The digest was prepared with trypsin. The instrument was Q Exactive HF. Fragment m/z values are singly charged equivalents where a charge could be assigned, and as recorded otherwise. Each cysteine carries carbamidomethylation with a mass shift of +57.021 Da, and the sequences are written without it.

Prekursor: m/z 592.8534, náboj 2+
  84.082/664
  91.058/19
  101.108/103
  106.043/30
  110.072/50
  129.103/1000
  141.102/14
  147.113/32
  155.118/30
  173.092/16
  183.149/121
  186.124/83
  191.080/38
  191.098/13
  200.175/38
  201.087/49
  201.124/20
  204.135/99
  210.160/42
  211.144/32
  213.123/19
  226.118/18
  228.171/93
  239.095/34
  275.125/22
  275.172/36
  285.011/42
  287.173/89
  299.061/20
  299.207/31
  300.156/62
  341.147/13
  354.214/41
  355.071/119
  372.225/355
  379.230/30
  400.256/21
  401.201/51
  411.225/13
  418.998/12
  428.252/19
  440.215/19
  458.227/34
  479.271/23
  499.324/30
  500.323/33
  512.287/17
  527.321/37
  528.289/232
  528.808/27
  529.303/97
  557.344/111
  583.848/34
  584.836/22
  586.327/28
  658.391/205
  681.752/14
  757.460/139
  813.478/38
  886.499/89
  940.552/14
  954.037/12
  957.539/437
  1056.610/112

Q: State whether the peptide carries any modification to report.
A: No, there is none to report.

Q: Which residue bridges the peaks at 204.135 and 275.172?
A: Delta = 71.037; match: alanine (A) (residue mass 71.037).

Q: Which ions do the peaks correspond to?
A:
147.113,y1
204.135,y2
275.172,y3
372.225,y4
500.323,y5
557.344,y6
658.391,y7
757.460,y8
379.230,y8^2
886.499,y9
957.539,y10
479.271,y10^2
1056.610,y11
528.808,y11^2
228.171,b2
299.207,b3
428.252,b4
527.321,b5
813.478,b8
129.103,y1-18
186.124,y2-18
354.214,y4-18
210.160,b2-18
211.144,b2-17
411.225,b4-17
101.108,a1
200.175,a2
400.256,a4
499.324,a5
583.848,precursor-18^2
173.092,internal AE-28
201.087,internal AE
201.124,internal VT
226.118,internal PAG
287.173,internal TGK
300.156,internal VAE
401.201,internal AEVT
84.082,imm. K-17

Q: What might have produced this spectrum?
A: KVAEVTGKPAGK
Estimated probability: 99%
Runners-up: none found

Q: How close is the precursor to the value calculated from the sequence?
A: That is an error of -0.2 ppm, since the calculated m/z is 592.8535.

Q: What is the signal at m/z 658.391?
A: For m/z 658.391, the assignment is y7: the last 7 residues (TGKPAGK), charge 1+.

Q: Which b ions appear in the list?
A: b2, b3, b4, b5 and b8.

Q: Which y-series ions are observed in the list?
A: y1, y2, y3, y4, y5, y6, y7, y8, y9, y10 and y11.